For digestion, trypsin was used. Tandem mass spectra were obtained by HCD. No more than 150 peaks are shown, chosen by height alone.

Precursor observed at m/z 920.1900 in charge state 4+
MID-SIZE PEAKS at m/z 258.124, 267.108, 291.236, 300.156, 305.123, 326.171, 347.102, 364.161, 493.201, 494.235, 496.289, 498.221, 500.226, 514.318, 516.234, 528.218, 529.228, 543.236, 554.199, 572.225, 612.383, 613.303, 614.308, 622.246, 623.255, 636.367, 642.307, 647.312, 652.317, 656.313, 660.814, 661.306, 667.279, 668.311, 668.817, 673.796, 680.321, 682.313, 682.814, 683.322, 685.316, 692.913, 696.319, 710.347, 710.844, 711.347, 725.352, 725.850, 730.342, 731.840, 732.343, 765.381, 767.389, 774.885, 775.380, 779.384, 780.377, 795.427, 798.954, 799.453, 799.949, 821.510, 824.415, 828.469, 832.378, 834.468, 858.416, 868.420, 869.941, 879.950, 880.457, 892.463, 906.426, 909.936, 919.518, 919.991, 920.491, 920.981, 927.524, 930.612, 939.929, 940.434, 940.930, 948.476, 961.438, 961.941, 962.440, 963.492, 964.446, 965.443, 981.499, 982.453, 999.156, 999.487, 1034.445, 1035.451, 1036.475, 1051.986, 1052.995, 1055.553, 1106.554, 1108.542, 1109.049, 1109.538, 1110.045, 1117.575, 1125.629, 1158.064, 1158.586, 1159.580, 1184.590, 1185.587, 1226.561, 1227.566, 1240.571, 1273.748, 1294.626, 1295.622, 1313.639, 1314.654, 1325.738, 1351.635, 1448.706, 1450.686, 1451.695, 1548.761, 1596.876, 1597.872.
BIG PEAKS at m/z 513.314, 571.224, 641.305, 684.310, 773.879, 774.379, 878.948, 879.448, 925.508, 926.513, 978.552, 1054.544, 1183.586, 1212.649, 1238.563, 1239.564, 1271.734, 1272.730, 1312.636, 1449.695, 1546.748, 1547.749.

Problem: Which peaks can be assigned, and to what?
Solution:
ion	m/z
y8	925.508
y13(2+)	773.879
y8 iso1	926.513
b5	571.224
y13(2+) iso1	774.379
y10	1183.586
b6	684.310
y4	513.314
y11	1312.636
y15(2+) iso1	879.448
y15(2+)	878.948
y13 iso1	1547.749
y13	1546.748
y9	1054.544
y12	1449.695
y10 iso1	1184.590
y11 iso1	1313.639
y5	612.383
int. PHEEE	622.246
b12(2+)	682.313
b14-H2O(2+)	779.384
b11	1226.561
b6 iso1	685.316
int. DPL	326.171
y19(2+)	1108.542
y9 iso1	1055.553
y13(2+) iso2	774.885
b12(2+) iso1	682.814
b5 iso1	572.225
b17(2+) iso1	961.941
y19(2+) iso1	1109.049
int. EH	267.108
y12 iso1	1450.686
int. PHE	364.161
y15(2+) iso2	879.950
b22(3+)	832.378
b11 iso1	1227.566
y13 iso2	1548.761
b13(2+) iso1	732.343
y4 iso1	514.318
a6	656.313
y4-NH3	496.289
y10 iso2	1185.587
b17(2+)	961.438
int. PHEE	493.201
b13(2+)	731.840
y7	828.469
y8 iso2	927.524
y11-H2O	1294.626
y12(2+)	725.352
y13(2+) iso3	775.380
y12(2+) iso1	725.850
b17(2+) iso2	962.440
y18(2+)	1051.986
y11-H2O iso1	1295.622
b12-NH3(2+)	673.796
y12 iso2	1451.695
int. AC[Carbamidomethyl]D	347.102
int. PHEEE iso1	623.255
y15(2+) iso3	880.457
y20(2+)	1158.064
y30(4+)	858.416
b3	305.123
y15-H2O(2+)	869.941

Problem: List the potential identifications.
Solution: [Carbamyl]-FGGEHIPNSPFHVLAC[Carbamidomethyl]DPLPHEEEPSEVPQLR
P(correct): 99%
Other candidates: nothing close